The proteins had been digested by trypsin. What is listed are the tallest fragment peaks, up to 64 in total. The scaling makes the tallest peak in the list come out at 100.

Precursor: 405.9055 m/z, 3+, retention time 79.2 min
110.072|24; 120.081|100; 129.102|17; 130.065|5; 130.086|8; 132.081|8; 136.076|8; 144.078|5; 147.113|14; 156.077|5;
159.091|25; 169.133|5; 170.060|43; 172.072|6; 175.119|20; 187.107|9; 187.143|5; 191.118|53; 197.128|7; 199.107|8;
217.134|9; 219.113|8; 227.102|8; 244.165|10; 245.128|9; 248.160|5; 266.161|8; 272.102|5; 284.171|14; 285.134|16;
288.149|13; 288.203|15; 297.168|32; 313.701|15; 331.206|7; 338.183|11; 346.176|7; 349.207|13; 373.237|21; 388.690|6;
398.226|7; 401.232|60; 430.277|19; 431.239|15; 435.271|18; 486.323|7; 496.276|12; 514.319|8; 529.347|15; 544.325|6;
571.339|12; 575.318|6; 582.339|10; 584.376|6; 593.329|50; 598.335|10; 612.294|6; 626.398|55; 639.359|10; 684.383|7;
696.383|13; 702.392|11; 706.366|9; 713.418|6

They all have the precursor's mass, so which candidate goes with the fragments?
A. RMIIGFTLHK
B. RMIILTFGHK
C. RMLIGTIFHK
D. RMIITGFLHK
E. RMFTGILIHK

Final answer: C, RMLIGTIFHK. b and y ions matched: 7 for A, 6 for B, 9 for C, 7 for D and 4 for E.

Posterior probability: 0.99
Marked peaks: [(110.072, "imm(H)"), (120.081, "imm(F)"), (129.102, "y1-H2O"), (130.086, "y1-NH3"), (147.113, "y1"), (266.161, "y2-H2O"), (284.171, "y2"), (288.149, "b2"), (373.237, "a3"), (401.232, "b3"), (431.239, "y3"), (486.323, "a4"), (514.319, "b4"), (544.325, "y4"), (571.339, "b5"), (684.383, "y6-H2O"), (702.392, "y6")]
Likely co-fragmented peptide: WPVVGVR [z=2] - y1 175.119, y3 331.206, y4 430.277, y5 529.347, y6 626.398